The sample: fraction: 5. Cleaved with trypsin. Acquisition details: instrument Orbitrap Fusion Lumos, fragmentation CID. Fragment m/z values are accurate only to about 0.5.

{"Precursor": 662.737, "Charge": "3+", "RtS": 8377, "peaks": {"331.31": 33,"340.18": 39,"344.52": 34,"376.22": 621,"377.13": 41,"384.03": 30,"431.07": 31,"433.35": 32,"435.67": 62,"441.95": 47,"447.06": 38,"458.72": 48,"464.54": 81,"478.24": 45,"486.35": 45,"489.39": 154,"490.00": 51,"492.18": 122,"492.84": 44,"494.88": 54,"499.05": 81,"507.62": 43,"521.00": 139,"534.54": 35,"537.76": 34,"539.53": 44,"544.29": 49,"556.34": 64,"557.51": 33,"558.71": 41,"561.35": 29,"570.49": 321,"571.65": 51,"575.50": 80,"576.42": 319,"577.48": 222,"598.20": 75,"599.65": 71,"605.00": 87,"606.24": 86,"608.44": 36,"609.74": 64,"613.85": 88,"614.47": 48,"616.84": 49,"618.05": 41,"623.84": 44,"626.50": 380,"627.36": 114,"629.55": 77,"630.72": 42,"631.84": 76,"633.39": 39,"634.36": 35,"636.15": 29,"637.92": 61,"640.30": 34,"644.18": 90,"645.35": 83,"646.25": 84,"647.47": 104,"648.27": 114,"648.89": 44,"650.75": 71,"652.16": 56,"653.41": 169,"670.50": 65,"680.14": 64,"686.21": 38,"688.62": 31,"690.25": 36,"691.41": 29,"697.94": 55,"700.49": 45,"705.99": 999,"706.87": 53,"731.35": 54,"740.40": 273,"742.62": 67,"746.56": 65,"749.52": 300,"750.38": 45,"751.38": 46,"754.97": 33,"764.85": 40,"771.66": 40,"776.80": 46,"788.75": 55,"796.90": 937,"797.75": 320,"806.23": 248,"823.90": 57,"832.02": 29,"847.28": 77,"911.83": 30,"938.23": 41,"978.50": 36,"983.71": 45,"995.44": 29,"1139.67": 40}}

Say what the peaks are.
376.22: y1, 489.39: y2, 576.42: y3, 647.47: y4, 983.71: b8, 492.18: b8(2+), 521.00: b9(2+), 1139.67: b10, 570.49: b10(2+), 613.85: b11(2+), 705.99: b13(2+), 749.52: b14(2+), 806.23: b15(2+), 605.00: b11-H2O(2+), 796.90: b15-H2O(2+), 740.40: b6-NH3 or b14-H2O(2+), 377.13: y1 iso1

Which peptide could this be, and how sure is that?
1) (tmt)-GGGQLDLLGVSLASLK(tmt) - 0.99

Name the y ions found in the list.
y1, y2, y3 and y4.